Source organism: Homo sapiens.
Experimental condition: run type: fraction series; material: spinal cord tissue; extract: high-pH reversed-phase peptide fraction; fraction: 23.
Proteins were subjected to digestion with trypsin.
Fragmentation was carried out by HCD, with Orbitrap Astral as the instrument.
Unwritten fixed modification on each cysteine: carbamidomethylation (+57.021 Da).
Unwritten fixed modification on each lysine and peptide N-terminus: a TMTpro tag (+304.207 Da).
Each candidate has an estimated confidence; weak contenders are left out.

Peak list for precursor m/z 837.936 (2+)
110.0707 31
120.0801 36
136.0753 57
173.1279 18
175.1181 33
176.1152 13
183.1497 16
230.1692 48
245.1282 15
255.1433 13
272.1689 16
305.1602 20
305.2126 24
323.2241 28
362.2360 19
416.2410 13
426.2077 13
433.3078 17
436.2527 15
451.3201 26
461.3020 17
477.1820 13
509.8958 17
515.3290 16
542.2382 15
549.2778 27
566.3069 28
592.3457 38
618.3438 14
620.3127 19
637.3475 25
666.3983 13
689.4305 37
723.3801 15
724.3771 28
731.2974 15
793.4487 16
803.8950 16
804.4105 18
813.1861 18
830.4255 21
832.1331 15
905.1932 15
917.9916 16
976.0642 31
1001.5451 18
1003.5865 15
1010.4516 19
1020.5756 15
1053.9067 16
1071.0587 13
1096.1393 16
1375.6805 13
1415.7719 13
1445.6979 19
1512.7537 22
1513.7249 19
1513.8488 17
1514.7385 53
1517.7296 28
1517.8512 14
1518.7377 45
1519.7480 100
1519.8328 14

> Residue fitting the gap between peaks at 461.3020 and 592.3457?
The gap equals 131.0437 and corresponds to methionine (M), which has a residue mass of 131.0405.

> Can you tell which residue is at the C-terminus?
Residue: arginine (R).

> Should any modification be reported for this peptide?
No, nothing to report.

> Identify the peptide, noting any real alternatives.
- GVMMDISAPFFR - very high

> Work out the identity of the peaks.
imm(F) 120.0801, y1 175.1181, y2-17 305.1602, cleaved tag 305.2126, b1 362.2360, a2 433.3078, b2 461.3020, int. VMMD 477.1820, y4-17 549.2778, y4 566.3069, b3 592.3457, y5-17 620.3127, y5 637.3475, b4 723.3801, y6 724.3771

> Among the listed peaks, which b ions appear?
b1, b2, b3 and b4.

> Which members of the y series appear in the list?
y1, y4, y5 and y6.

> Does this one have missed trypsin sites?
Zero.

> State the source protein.
UPF0462 protein C4orf33 (C4orf33, Q8N1A6), residues 29 to 40.